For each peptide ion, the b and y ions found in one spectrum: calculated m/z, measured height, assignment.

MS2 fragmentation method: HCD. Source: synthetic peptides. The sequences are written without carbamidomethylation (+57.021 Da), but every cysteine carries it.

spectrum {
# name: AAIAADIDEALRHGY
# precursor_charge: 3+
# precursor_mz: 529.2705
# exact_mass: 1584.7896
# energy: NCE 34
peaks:
> 665.823 100.0 (y12++)
> 630.304 64.0 (y11++)
> 960.453 56.6 (y8)
> 143.081 51.1 (b2)
> 256.166 41.2 (b3)
> 537.272 33.8 (y9++)
> 594.786 31.4 (y10++)
> 716.384 27.6 (y6)
> 845.426 25.7 (y7)
> 376.162 25.6 (y3)
> 532.263 24.3 (y4)
> 645.347 19.9 (y5)
> 722.365 19.5 (y13++)
> 1188.564 12.8 (y10)
> 480.730 12.6 (y8++)
> 1073.537 11.8 (y9)
> 239.103 9.5 (y2)
> 423.217 8.8 (y7++)
> 327.203 7.4 (b4)
> 1259.601 7.4 (y11)
> 182.081 4.4 (y1)
> 1330.639 3.0 (y12)
> 358.696 2.4 (y6++)
> 757.884 2.2 (y14++)
> 323.177 1.0 (y5++)
}

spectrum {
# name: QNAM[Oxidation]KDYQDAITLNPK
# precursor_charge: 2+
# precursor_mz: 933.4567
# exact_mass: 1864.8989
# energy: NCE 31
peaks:
> 244.166 100.0 (y2)
> 358.208 43.0 (y3)
> 1277.637 32.7 (y11)
> 572.340 28.6 (y5)
> 1162.610 24.0 (y10)
> 871.488 20.2 (y8)
> 999.547 18.6 (y9)
> 1405.732 15.2 (y12)
> 147.113 15.1 (y1)
> 471.293 14.5 (y4)
> 756.461 13.0 (y7)
> 243.109 11.0 (b2)
> 703.370 9.2 (y12++)
> 591.248 8.9 (b10++)
> 314.146 8.5 (b3)
> 776.887 6.5 (y13++)
}

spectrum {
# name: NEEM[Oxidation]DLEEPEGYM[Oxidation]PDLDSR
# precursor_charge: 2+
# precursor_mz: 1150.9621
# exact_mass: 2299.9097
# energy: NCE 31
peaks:
> 1295.557 100.0 (y11)
> 702.342 65.4 (y6)
> 262.151 35.8 (y2)
> 1424.600 27.4 (y12)
> 635.198 21.4 (b5)
> 490.262 19.2 (y4)
> 1553.642 18.9 (y13)
> 1069.462 18.9 (y9)
> 849.377 18.6 (y7)
> 373.135 14.3 (b3)
> 520.171 13.9 (b4)
> 244.093 13.5 (b2)
> 877.324 13.3 (b7)
> 1006.367 13.0 (b8)
> 748.282 12.5 (b6)
> 377.178 9.5 (y3)
> 1198.505 5.1 (y10)
> 1666.726 5.1 (y14)
> 1012.440 4.6 (y8)
> 1781.753 4.3 (y15)
> 175.119 4.1 (y1)
> 605.289 3.2 (y5)
> 648.282 3.1 (y11++)
}

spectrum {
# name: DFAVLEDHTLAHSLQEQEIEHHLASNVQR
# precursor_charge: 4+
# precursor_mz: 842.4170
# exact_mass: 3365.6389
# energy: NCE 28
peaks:
> 334.140 100.0 (b3)
> 978.820 66.9 (y25+++)
> 263.103 55.9 (b2)
> 433.208 36.2 (b4)
> 898.437 32.4 (b23+++)
> 1011.843 29.9 (y26+++)
> 1035.522 29.5 (y27+++)
> 941.125 28.6 (y24+++)
> 674.358 23.8 (y6)
> 462.754 22.2 (y8++)
> 787.442 21.0 (y7)
> 531.284 19.2 (y9++)
> 1009.506 18.9 (y17++)
> 675.328 17.8 (b12++)
> 675.335 17.8 (b6)
> 898.111 15.7 (y23+++)
> 860.742 13.9 (b22+++)
> 859.769 13.6 (y22+++)
> 924.501 13.0 (y8)
> 909.448 11.0 (y15++)
> 965.990 10.5 (y16++)
> 718.844 10.0 (b13++)
> 845.419 9.7 (y14++)
> 546.292 9.4 (b5)
> 719.026 8.7 (y18+++)
> 175.119 7.9 (y1)
> 780.400 7.0 (y20+++)
> 839.415 7.0 (b15++)
> 1212.589 6.9 (b11)
> 1113.554 6.7 (y19++)
> 780.898 6.0 (y13++)
> 603.321 5.9 (y5)
> 1153.550 5.1 (b20++)
> 1078.036 4.6 (y18++)
> 1222.080 4.4 (b21++)
> 673.340 4.4 (y17+++)
> 903.936 4.3 (b16++)
> 652.347 4.2 (y11++)
> 775.386 4.2 (b14++)
> 1170.096 4.0 (y20++)
> 1032.487 3.9 (b18++)
> 644.329 3.2 (y16+++)
> 742.705 3.1 (y19+++)
> 716.868 3.0 (y12++)
> 303.178 2.2 (y2)
}

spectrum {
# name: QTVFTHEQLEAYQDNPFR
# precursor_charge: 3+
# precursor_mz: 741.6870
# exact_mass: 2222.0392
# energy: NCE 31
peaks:
> 776.369 100.0 (y6)
> 1010.469 89.3 (y8)
> 939.432 87.2 (y7)
> 648.310 85.6 (y5)
> 533.283 84.4 (y4)
> 419.240 46.6 (y3)
> 1139.512 44.8 (y9)
> 175.119 32.9 (y1)
> 1252.596 19.8 (y10)
> 843.400 19.5 (b7)
> 230.114 19.4 (b2)
> 577.298 15.4 (b5)
> 997.474 13.7 (y16++)
> 947.940 11.4 (y15++)
> 470.220 11.4 (y7++)
> 1380.654 10.3 (y11)
> 823.882 10.3 (y13++)
> 874.405 5.8 (y14++)
> 322.187 5.7 (y2)
> 422.203 5.4 (b7++)
> 388.688 4.3 (y6++)
> 724.346 4.1 (b12++)
> 329.182 3.5 (b3)
> 542.775 3.5 (b9++)
> 210.124 2.4 (y3++)
}

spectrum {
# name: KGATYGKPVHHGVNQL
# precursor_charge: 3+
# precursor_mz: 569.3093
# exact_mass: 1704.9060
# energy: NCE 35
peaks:
> 723.884 100.0 (b14++)
> 666.862 44.1 (b13++)
> 706.388 36.2 (b7)
> 787.913 35.6 (b15++)
> 667.352 31.3 (y6)
> 588.817 29.5 (b11++)
> 132.102 23.3 (y1)
> 578.293 21.4 (b6)
> 617.328 21.4 (b12++)
> 186.124 21.3 (b2)
> 521.272 13.1 (b5)
> 789.413 12.7 (y15++)
> 1000.532 9.1 (y9)
> 1039.568 7.7 (b10)
> 260.160 7.4 (y2)
> 358.208 6.0 (b4)
> 257.161 5.8 (b3)
> 374.203 4.5 (y3)
> 804.411 4.5 (y7)
> 902.509 3.4 (b9)
> 725.383 3.2 (y13++)
> 402.224 3.0 (b8++)
> 500.770 2.8 (y9++)
> 451.758 2.5 (b9++)
> 903.480 2.5 (y8)
> 1176.627 1.9 (b11)
> 353.698 1.8 (b7++)
> 674.860 1.8 (y12++)
> 760.902 1.8 (y14++)
> 1185.649 1.6 (y11)
> 530.293 1.4 (y5)
}

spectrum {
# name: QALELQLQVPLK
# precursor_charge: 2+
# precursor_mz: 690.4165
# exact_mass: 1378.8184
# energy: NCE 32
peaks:
> 357.250 100.0 (y3)
> 147.113 44.2 (y1)
> 697.461 31.1 (y6)
> 825.519 26.9 (y7)
> 938.603 25.6 (y8)
> 200.103 25.2 (b2)
> 313.187 21.9 (b3)
> 1067.646 18.8 (y9)
> 456.318 17.5 (y4)
> 1180.730 14.9 (y10)
> 584.377 12.6 (y5)
> 442.230 10.3 (b4)
> 260.197 7.2 (y2)
}

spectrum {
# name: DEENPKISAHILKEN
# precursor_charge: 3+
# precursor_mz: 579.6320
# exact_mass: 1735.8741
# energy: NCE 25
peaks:
> 625.367 100.0 (y11++)
> 561.265 75.1 (b10++)
> 746.910 57.8 (y13++)
> 245.077 52.4 (b2)
> 738.396 49.4 (b13++)
> 616.366 46.1 (y5)
> 503.282 40.3 (y4)
> 682.388 38.8 (y12++)
> 377.216 38.8 (y6++)
> 617.807 35.5 (b11++)
> 802.918 23.4 (b14++)
> 984.463 21.3 (b9)
> 374.119 21.1 (b3)
> 133.061 20.3 (y1)
> 488.162 11.0 (b4)
> 390.198 10.3 (y3)
> 456.251 10.2 (y8++)
> 753.425 8.1 (y6)
> 512.793 7.3 (y9++)
> 826.394 6.3 (b7)
> 576.840 5.8 (y10++)
> 262.103 4.2 (y2)
> 911.495 3.3 (y8)
> 412.735 3.1 (y7++)
> 308.687 2.5 (y5++)
}